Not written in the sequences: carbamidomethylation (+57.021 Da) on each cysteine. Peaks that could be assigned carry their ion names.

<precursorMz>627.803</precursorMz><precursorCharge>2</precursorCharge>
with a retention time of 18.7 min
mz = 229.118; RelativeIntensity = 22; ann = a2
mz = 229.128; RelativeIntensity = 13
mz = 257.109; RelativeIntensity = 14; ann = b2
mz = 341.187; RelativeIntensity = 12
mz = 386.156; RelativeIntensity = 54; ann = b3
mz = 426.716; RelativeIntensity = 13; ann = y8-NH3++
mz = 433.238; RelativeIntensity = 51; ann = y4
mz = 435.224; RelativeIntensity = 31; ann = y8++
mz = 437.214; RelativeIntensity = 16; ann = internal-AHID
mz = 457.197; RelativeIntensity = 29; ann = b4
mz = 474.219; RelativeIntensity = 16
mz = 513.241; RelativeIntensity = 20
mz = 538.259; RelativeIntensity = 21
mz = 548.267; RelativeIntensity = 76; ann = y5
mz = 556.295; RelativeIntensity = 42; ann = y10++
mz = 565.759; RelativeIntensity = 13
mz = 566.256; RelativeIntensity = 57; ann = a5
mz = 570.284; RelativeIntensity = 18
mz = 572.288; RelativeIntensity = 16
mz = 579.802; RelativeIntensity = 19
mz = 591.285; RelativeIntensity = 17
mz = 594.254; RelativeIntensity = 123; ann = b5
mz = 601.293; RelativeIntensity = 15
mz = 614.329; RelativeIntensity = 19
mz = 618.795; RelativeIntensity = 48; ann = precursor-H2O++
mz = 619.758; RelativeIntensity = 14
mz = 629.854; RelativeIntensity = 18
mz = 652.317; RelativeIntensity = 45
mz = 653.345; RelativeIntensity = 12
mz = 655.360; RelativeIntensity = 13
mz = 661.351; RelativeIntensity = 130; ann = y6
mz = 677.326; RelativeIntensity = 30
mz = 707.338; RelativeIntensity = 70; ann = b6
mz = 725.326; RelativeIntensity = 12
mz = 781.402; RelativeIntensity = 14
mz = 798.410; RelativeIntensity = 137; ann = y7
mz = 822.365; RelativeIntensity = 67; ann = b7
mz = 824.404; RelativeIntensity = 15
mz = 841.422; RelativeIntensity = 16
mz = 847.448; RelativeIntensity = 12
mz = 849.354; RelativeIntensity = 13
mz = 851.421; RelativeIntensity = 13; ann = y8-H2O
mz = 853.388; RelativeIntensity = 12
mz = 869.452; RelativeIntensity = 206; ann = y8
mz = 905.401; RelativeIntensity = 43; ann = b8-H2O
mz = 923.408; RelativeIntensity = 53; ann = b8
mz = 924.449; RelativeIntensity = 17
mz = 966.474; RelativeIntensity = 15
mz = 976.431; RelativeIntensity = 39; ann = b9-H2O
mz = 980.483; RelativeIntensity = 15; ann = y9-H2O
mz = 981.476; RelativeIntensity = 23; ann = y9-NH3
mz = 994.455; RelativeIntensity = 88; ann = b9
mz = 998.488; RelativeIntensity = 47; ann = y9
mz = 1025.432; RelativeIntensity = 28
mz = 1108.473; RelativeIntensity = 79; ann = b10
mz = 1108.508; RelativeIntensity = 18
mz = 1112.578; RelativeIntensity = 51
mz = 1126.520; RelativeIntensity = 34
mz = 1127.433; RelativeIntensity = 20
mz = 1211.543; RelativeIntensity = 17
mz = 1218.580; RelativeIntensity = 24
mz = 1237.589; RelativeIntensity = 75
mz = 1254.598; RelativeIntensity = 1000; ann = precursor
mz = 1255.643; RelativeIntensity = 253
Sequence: [Formyl]-DLEAHIDTANK
Confidence: leaning

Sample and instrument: The sample material stems from Mus musculus. Digestion protease: trypsin. Fragmentation by CID; spectra measured on Q Exactive HF.